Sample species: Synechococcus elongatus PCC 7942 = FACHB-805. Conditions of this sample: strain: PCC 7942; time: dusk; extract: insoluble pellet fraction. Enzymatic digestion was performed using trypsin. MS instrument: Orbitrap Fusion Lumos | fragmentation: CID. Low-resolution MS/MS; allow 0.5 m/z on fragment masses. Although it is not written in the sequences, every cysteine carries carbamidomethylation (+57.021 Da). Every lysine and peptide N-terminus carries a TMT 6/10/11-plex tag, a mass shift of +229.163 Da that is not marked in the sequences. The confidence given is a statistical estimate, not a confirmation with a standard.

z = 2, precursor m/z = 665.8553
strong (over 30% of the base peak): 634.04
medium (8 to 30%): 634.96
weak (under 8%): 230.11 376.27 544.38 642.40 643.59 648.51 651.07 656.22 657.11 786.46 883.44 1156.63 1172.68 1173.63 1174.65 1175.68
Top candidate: M[Oxidation]APYIYTAR 90%
Formula: C58[13C]4H96N13[15N]O16S; Calculated mass: 1329.6954 Da; Explained intensity: 4%; Cleavages seen: 2 of 8; Measured neutral mass: 1329.696 Da; Order not fixed by the main ion series: M1-P3, Y4-A8
Peak annotations: prec-18^2 at 657.11; y_6 at 786.46; b_8 at 1156.63